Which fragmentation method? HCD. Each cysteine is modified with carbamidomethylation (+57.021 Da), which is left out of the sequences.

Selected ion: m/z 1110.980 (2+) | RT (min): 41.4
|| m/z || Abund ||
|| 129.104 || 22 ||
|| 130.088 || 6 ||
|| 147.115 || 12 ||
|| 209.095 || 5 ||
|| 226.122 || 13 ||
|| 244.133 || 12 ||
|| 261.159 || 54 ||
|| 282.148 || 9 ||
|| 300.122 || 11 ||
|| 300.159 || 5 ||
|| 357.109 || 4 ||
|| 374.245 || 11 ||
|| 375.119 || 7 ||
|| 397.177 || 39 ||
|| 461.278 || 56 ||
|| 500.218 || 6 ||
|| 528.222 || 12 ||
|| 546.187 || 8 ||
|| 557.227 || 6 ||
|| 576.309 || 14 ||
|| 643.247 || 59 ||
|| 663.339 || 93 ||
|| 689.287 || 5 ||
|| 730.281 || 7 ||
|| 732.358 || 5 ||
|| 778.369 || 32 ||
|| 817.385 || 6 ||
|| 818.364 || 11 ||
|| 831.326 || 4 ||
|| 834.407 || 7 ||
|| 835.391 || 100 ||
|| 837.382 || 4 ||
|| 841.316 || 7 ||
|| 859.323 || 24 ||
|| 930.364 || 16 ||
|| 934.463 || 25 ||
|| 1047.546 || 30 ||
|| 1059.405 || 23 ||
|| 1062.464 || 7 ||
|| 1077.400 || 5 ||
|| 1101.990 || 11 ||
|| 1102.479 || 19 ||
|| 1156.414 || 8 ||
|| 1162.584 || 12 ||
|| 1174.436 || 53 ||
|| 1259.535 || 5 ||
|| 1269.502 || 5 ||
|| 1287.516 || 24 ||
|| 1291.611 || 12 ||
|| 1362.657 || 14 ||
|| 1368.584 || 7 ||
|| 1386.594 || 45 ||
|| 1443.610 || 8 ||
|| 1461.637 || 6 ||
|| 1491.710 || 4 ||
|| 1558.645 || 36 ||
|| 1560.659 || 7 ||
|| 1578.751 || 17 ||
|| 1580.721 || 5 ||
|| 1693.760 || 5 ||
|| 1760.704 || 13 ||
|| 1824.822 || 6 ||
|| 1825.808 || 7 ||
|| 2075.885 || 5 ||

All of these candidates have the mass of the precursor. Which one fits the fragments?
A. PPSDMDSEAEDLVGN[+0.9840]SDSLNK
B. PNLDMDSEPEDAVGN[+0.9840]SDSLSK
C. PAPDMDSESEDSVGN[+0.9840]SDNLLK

Answer: A (PPSDMDSEAEDLVGN[+0.9840]SDSLNK). Ion matches (b and y): 29 for A, 2 for B and 7 for C.

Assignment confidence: confident, 99%
Peak identities: 129.10 y_1-H2O, 130.09 y_1-NH3, 147.12 y_1, 244.13 y_2-NH3, 261.16 y_2, 282.15 b_3, 300.12 PSD internal, 374.25 y_3, 375.12 GN[+0.9840]SD internal, 397.18 b_4, 461.28 y_4, 528.22 b_5, 576.31 y_5, 643.25 b_6, 663.34 y_6, 730.28 b_7, 778.37 y_7, 817.39 y_8-H2O, 818.36 y_8-NH3, 831.33 a_8, 835.39 y_8, 841.32 b_8-H2O, 859.32 b_8, 930.36 b_9, 934.46 y_9, 1047.55 y_10, 1059.41 b_10, 1062.46 y_20 2+, 1101.99 parent-H2O 2+, 1102.48 parent-NH3 2+, 1162.58 y_11, 1174.44 b_11, 1259.54 a_12, 1269.50 b_12-H2O, 1287.52 b_12, 1291.61 y_12, 1362.66 y_13, 1368.58 b_13-H2O, 1386.59 b_13, 1443.61 b_14, 1491.71 y_14, 1558.65 b_15, 1693.76 y_16, 1760.70 b_17